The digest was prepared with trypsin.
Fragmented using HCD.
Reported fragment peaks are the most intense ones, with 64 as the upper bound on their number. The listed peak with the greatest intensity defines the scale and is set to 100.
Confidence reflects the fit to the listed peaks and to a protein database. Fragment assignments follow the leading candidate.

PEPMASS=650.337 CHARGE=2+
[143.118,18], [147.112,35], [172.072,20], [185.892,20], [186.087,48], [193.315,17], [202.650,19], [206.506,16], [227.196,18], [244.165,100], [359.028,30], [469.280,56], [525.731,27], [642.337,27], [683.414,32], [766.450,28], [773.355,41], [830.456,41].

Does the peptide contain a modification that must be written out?
Yes, it carries oxidation on M6.

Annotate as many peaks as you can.
147.112 [y1+], 244.165 [y2+], 469.280 [y5+], 683.414 [y7+], 830.456 [y8+], 186.087 [b2+], 766.450 [y8-CH4SO+], 172.072 [internal NG]

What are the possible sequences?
{"ANNGLM(ox)TLGPAPK": "90%"}

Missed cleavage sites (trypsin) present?
Count: 0.

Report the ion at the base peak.
That's y2+ at m/z 244.165, in other words the last 2 residues (PK), charge 1+.